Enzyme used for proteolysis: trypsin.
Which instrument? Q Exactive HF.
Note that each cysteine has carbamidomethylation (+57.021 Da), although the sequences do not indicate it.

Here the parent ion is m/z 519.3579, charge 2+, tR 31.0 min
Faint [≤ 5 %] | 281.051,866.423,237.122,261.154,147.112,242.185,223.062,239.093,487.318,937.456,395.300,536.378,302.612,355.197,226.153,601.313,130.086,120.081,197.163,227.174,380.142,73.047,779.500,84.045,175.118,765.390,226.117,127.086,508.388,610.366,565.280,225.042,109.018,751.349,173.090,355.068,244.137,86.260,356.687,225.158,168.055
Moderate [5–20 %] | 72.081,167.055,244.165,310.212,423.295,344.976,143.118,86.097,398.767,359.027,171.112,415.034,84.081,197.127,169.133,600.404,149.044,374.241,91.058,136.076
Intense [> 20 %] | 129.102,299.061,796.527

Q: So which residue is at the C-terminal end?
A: Lysine, i.e. K.

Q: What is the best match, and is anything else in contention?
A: IKPVLIINK
Reliability: 0.99

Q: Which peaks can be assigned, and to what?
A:
- 129.102: y1-H2O
- 796.527: y7
- 72.081: imm. V
- 244.165: y4++
- 310.212: internal PVL
- 423.295: internal PVLI
- 86.097: imm. L/I
- 398.767: y7++
- 84.081: imm. K-NH3
- 600.404: y5
- 374.241: y3
- 261.154: y2
- 147.112: y1
- 242.185: b2
- 487.318: y4
- 536.378: internal PVLII
- 130.086: y1-NH3
- 779.500: y7-NH3
- 225.158: b2-NH3

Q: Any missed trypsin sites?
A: No.

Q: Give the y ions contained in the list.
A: y1, y2, y3, y4, y5 and y7.